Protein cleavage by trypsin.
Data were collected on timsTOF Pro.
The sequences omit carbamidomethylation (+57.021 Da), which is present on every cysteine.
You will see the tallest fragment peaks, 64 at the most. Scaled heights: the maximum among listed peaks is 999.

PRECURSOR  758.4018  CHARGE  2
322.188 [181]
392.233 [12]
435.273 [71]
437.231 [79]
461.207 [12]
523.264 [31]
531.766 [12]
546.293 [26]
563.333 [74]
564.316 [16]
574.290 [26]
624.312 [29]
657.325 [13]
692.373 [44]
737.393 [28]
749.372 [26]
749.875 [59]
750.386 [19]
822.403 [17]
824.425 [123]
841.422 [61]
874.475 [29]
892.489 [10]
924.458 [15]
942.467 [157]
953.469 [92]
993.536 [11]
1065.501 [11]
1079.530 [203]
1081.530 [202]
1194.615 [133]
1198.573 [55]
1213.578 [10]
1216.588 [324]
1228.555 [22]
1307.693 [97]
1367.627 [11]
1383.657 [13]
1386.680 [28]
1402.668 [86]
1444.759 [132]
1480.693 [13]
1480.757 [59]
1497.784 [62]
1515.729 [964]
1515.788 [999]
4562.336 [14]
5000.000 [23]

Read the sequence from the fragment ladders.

The neutral mass of the precursor (m/z 758.4018, 2+) is 1514.789 Da.

From the C-terminus, the y series, with water plus one proton (19.018) as its origin:
y? 523.264: +504.246 = a gap, not read here
y? 624.312: +101.048 = T
y? 737.393: +113.081 = L/I
y? 824.425: +87.032 = S
y? 953.469: +129.044 = E
y? 1081.530: +128.061 = Q
y? 1194.615: +113.085 = L/I
y? 1307.693: +113.078 = L/I
y? 1444.759: +137.066 = H
End of the y ladder to MH+: 71.04 = A

b series from the N-terminal end, starting value H+ (1.007):
b? 322.188: +321.181 = a gap, not read here
b? 435.273: +113.085 = L/I
b? 563.333: +128.060 = Q
b? 692.373: +129.040 = E
b? 892.489: +200.116 = tentatively L/I + S, or T + V, order unknown
b? 993.536: +101.047 = T
(MH+ - H2O) less the final b ion: 504.25 = a gap, not read here

So far the sequence reads AHLLQESLT{504.246}, with masses in place of the unread parts. L is written for L/I.

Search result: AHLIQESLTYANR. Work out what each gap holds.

YANR accounts for the 504.246 gap (calc. 504.244).
Whole peptide: calculated 1514.784 Da, measured 1514.789.

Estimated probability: 99%
Peak annotations: 523.264 (y4), 624.312 (y5 +T), 737.393 (y6 +L), 824.425 (y7 +S), 953.469 (y8 +E), 1081.530 (y9 +Q), 1194.615 (y10 +I), 1307.693 (y11 +L), 1444.759 (y12 +H), 322.188 (b3 +AHL), 435.273 (b4 +I), 563.333 (b5 +Q), 692.373 (b6 +E), 892.489 (b8 +SL), 993.536 (b9 +T), 874.475 (b8-H2O), 1515.788 (precursor)